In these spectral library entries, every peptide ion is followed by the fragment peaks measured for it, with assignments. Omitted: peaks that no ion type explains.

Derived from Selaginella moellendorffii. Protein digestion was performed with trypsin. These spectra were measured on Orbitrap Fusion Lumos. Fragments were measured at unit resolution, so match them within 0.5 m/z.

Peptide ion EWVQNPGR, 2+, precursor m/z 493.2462
329.31 424 y3
335.91 133 y6(2+)
397.32 211 b3-18
443.40 456 y4
444.40 85 y4 iso1
484.58 999 p-18(2+)
525.40 137 b4-18
571.48 310 y5
572.47 108 y5 iso1
639.42 287 b5-18
670.55 144 y6
671.52 61 y6 iso1
754.50 143 b6
ID confidence: 0.99

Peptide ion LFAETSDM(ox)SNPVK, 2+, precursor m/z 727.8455
597.98 157 y11(2+)
671.71 159 y12(2+)
719.24 999 p-18(2+)
893.57 375 y8
894.53 117 y8 iso1
994.70 312 y9
995.71 121 y9 iso1
1112.80 139 b10
1123.78 168 y10
1194.79 254 y11
1195.78 114 y11 iso1
ID confidence: 0.99

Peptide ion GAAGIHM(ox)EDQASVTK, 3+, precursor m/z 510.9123
449.82 74 b9(2+)
468.52 333 y13(3+)
581.50 129 y10(2+)
637.89 90 y11(2+)
666.70 432 y12(2+)
693.18 144 b14(2+) or y13-18(2+)
702.18 999 y13(2+)
ID confidence: 0.99